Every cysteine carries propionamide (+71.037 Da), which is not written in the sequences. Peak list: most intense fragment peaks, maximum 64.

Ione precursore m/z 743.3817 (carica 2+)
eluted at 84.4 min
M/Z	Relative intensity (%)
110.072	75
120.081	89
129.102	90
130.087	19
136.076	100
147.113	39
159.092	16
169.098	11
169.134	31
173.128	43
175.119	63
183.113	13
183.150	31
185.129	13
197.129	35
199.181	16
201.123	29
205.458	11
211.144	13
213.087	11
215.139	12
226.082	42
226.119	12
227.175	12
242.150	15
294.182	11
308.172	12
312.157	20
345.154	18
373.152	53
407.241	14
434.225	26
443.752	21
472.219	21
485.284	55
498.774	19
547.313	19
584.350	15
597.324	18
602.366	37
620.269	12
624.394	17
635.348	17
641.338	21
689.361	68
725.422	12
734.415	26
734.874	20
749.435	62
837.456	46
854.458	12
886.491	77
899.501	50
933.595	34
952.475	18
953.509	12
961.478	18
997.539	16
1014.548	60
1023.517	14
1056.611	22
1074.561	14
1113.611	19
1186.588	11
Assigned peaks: 175.119 = y1 +R; 602.366 = y5; 749.435 = y6 +F; 886.491 = y7 +H; 443.752 = y7++; 1014.548 = y8 +Q; 1113.611 = y9 +V; 226.082 = b2 +QD(-h2o); 373.152 = b3 +F; 472.219 = b4 +V; 584.350 = y5-H2O; 997.539 = y8-NH3; 498.774 = y8-H2O++; 345.154 = a3; 734.874 = parent-NH3++; 110.072 = immonium H; 120.081 = immonium F
Top hit: QD(-h2o)FVQHFSQIVR - 85%
Error: -2.4 ppm | Bonds covered: 7 of 11 | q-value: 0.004 | Protein's organism: Homo sapiens

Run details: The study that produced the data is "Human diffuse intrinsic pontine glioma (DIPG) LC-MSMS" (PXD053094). Sample organism: Homo sapiens. The study examines how H3.3K27M oncohistones drive CREB5/ID1 expression to sustain stem-like states in diffuse intrinsic pontine glioma cells, and how CREB5 cooperates with BRG1. Flag-tag immunoprecipitation coupled with mass spectrometry was used to identify interaction partners of a Flag-tagged bait, compared with an empty-vector control. The sample: material: anti-Flag immunoprecipitate from whole-cell lysate; extract: Flag affinity pull-down, SDS-PAGE gel bands. Digest: trypsin. The instrument was Q Exactive HF, and the fragmentation method was HCD.